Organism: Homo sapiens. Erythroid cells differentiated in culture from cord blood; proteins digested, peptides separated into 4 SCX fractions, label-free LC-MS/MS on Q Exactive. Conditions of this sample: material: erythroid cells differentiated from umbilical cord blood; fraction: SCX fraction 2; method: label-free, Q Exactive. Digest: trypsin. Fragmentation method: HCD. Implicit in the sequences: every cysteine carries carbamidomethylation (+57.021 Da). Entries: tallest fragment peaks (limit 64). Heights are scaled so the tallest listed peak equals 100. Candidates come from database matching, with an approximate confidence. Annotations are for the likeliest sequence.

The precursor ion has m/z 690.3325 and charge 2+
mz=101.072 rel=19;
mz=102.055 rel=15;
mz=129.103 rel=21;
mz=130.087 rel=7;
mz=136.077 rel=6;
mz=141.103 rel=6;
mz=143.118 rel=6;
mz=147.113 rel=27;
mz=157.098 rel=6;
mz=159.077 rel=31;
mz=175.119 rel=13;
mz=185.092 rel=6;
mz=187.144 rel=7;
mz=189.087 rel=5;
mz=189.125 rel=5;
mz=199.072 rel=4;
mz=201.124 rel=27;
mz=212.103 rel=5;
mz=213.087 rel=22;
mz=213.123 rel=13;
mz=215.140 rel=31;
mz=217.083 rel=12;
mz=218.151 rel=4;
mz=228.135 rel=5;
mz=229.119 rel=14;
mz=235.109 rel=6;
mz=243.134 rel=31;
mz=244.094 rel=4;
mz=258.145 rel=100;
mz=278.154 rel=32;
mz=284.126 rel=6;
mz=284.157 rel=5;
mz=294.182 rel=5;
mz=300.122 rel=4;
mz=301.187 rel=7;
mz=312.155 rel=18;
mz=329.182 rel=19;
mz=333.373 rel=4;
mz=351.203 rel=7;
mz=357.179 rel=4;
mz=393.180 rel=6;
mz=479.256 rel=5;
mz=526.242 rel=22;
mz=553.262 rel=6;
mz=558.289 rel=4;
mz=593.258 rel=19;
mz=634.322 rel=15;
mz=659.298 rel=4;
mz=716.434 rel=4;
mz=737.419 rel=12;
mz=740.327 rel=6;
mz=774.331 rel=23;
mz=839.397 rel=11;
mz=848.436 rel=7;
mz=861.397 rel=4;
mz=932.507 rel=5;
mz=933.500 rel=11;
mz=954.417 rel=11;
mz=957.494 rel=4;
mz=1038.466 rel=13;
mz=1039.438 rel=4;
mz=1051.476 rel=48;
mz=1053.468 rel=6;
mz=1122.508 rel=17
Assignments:
147.113  y1 +K
278.154  y2 +M
393.180  y3 +N(deam)
593.258  y5 +AE
740.327  y6 +F
839.397  y7 +V
954.417  y8 +D
1051.476  y9 +P
526.242  y9²⁺
1122.508  y10 +A
159.077  b2 +TG
258.145  b3 +V
329.182  b4 +A
129.103  y1-H2O
130.087  y1-NH3
301.187  a4
157.098  internal GV
185.092  internal PD-CO
213.087  internal PD
228.135  internal GVA
284.126  internal APD
312.155  internal PDV
102.055  immonium E
Interpretation: TGVAPDVFAEN(deam)MK (very strong, 99%)
Elemental formula: C60H94N14O21S
Calculated monoisotopic mass: 1378.6439 Da
Precursor error: +4.8 ppm
Intensity explained: 55%
From protein: Hydroxymethylglutaryl-CoA synthase, cytoplasmic (HMGCS1, Q01581)
Precursor neutral mass: 1378.650 Da
Order not fixed by the main ion series: T1-G2, A9-E10